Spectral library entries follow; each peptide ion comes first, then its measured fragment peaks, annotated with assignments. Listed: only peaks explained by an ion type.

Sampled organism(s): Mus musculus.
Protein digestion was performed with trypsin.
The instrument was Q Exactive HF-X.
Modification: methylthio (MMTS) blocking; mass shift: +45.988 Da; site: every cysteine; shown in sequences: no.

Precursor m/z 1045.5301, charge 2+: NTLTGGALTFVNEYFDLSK
```text
129.10  0.388 (y1-H2O)
188.10  0.493 (a2)
198.09  0.502 (b2-H2O)
215.14  0.389 (int TL)
216.10  0.868 (b2)
311.17  0.794 (b3-H2O)
329.18  0.710 (b3)
347.23  0.388 (y3)
412.22  0.455 (b4-H2O)
462.26  0.428 (y4)
609.33  0.611 (y5)
772.39  1.000 (y6)
1015.48  0.507 (y8)
1261.61  0.625 (y10)
```
Estimated confidence: almost certain, 99%